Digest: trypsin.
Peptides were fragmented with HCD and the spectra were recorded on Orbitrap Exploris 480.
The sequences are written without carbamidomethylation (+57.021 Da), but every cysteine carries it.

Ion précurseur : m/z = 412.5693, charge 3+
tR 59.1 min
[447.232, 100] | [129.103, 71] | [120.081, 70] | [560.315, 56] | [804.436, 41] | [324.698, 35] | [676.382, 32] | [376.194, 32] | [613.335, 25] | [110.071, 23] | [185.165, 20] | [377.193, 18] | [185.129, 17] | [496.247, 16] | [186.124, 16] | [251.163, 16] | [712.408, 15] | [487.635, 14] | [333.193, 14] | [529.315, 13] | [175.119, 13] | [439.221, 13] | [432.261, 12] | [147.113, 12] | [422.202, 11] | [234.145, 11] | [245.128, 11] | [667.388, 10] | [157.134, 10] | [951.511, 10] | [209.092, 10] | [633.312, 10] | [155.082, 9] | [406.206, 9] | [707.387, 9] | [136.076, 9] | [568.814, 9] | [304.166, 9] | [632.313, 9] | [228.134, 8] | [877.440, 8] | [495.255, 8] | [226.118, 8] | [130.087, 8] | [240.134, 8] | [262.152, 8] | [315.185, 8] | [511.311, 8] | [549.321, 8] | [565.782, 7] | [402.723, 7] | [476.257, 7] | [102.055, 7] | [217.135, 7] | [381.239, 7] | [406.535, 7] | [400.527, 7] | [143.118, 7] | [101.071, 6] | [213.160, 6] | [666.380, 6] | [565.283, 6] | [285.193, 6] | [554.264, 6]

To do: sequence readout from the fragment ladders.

At charge 3+, a precursor m/z of 412.5693 gives a neutral mass of 1234.686 Da.

In the y series, reading runs from the C-terminus and begins at water plus a proton (19.018):
y1 175.119: +156.101 = R
y2 262.152: +87.033 = S
y3 376.194: +114.042 = N
y4 447.232: +71.038 = A
y5 560.315: +113.083 = L/I
y6 707.387: +147.072 = F
y7 804.436: +97.049 = P
y8 951.511: +147.075 = F
Subtracting the last y ion from MH+: 284.18 = perhaps K + R (order unknown)

b ladder from the N-terminus, baseline proton = 1.007:
b ion 285.193: +284.186 = perhaps K + R (order unknown)
b ion 432.261: +147.068 = F
b ion 529.315: +97.054 = P
b ion 676.382: +147.067 = F

Together the steps give [284.186 Da]FPFLANSR, with each open stretch written as its mass. L stands for leucine or isoleucine, which have the same mass.

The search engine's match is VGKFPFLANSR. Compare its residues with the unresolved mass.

Gap 284.186 -> VGK (284.185)
Its calculated mass is 1234.682 Da, and the precursor gives 1234.686.

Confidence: 0.99
Ions assigned:
  120.081 imm. F
  129.103 a2
  157.134 int(LA-CO)
  175.119 y1
  185.129 int(LA)
  186.124 int(GK)
  245.128 y2-NH3
  262.152 y2
  285.193 b3
  333.193 int(GKF)
  376.194 y3
  402.723 y7^2
  432.261 b4
  447.232 y4
  476.257 y8^2
  529.315 b5
  560.315 y5
  568.814 y10^2
  676.382 b6
  707.387 y6
  804.436 y7
  951.511 y8